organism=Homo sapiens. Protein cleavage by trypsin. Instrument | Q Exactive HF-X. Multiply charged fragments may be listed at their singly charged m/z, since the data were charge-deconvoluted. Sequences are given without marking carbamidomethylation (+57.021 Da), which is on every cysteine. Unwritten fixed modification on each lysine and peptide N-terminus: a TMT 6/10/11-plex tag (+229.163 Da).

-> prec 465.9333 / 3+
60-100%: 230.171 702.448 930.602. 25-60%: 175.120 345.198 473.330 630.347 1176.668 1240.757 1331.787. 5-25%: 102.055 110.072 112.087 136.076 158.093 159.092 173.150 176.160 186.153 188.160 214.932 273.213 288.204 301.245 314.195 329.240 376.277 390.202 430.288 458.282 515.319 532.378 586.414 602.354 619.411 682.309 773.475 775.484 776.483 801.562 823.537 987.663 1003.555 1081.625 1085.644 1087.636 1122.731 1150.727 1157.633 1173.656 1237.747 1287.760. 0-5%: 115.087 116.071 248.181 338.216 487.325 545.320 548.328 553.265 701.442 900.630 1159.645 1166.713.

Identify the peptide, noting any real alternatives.
VWDM[+15.9949]SKR (0.99)

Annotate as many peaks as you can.
112.087: imm R-NH3 | 158.093: y1-NH3 | 159.092: imm W | 175.120: y1 | 230.171: cleaved tag | 301.245: a1 | 329.240: b1 | 487.325: a2 | 515.319: b2 | 532.378: y2 | 602.354: a3 | 619.411: y3 | 630.347: b3 | 702.448: y4-CH4SO | 1003.555: y6-CH4SO